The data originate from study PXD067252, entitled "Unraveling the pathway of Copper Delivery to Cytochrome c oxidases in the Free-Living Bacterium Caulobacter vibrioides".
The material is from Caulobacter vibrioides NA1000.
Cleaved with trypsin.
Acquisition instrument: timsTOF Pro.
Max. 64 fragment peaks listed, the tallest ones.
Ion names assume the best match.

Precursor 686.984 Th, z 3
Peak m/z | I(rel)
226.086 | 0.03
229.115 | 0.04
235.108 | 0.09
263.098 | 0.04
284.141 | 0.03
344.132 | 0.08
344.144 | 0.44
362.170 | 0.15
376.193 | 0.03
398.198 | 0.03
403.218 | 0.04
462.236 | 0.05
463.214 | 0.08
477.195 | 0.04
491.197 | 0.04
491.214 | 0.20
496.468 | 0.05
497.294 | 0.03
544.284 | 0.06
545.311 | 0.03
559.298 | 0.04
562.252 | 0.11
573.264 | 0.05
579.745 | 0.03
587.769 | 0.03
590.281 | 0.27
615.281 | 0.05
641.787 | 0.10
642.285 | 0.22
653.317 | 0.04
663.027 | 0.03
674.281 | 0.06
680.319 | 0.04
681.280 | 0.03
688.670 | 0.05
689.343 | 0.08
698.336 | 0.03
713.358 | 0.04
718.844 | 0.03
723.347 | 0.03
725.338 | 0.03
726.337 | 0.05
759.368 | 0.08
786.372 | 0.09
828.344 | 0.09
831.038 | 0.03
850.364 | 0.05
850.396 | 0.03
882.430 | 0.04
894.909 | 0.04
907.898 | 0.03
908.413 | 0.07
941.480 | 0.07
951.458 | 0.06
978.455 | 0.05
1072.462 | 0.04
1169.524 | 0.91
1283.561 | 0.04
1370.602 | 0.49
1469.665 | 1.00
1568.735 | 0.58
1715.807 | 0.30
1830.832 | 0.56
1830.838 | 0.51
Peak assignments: y6 at 562.252 | y8 at 828.344 | y10 at 1072.462 | y11 at 1169.524 | y12 at 1283.561 | y12^2 at 642.285 | y13 at 1370.602 | y14 at 1469.665 | y15 at 1568.735 | y16 at 1715.807 | y17 at 1830.832 | b2 at 229.115 | b3 at 344.144 | b4 at 491.214 | b5 at 590.281 | b6 at 689.343 | y14-18^2 at 726.337 | int. DFV at 362.170
Suggested sequence: DLDFVVSNPPFHEGGGEDK
Chance of being right: 0.99
Modified residues: none | Formula: C91H131N23O32 | Cleavages seen: 10 of 18 | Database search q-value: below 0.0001 | From protein: 16S rRNA m(2)G 1207 methyltransferase RsmC (CCNA_01914, A0A0H3C929) | Species: Caulobacter vibrioides | Order not shown by the fragments: D1-L2, P10-F11, H12-E13, G14-K19